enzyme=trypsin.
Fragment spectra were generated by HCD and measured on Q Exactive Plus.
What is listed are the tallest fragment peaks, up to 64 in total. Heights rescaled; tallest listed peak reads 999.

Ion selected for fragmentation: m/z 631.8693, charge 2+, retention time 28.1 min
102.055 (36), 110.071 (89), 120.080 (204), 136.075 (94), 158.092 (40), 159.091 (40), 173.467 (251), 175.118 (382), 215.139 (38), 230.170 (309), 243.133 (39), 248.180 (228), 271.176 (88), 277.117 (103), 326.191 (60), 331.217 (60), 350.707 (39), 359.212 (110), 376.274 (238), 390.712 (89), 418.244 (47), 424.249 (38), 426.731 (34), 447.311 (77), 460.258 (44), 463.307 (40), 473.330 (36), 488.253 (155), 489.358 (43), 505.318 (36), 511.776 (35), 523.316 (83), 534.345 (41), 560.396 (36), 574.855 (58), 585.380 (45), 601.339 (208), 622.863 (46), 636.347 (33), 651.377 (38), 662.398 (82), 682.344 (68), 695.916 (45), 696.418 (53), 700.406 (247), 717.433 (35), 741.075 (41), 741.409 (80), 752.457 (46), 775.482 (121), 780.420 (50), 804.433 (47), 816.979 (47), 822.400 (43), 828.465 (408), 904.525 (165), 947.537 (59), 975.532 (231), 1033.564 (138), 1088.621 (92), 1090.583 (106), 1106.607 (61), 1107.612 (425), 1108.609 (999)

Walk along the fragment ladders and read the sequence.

The uncharged mass of the precursor at m/z 631.8693 (2+) is 1261.724 Da.

y series (read from the C-terminus; start 19.018, water plus a proton):
y1 175.118: +156.100 = R
y ion 662.398: +487.280 = a gap, not read here
y ion 775.482: +113.084 = L/I
y ion 904.525: +129.043 = E
Last y -> MH+ (whole peptide): 358.21 = E with the terminal +229.16

Reading the b ions from the N-terminus, with a proton (1.007) as the start:
b1 359.212: +358.205 = E with the terminal +229.16
b2 488.253: +129.041 = E
b3 601.339: +113.086 = L/I
b4 700.406: +99.067 = V
b5 828.465: +128.059 = Q
b6 975.532: +147.067 = F
b7 1088.621: +113.089 = L/I
From: last b ion; to: whole peptide (MH+ - H2O); difference: 156.10 = R

Matched to (tmt)-EEIVQFLR, 1261.723 Da calc. Caveat: nothing in these steps tells L from I.

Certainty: very strong
Annotation: 102.055 = imm. E; 120.080 = imm. F; 158.092 = y1-NH3; 175.118 = y1; 230.170 = tag ion; 271.176 = y2-NH3; 331.217 = a1; 359.212 = b1; 418.244 = y3-NH3; 460.258 = a2; 488.253 = b2; 601.339 = b3; 622.863 = p-H2O++; 662.398 = y5; 700.406 = b4; 775.482 = y6; 828.465 = b5; 904.525 = y7; 947.537 = a6; 975.532 = b6; 1088.621 = b7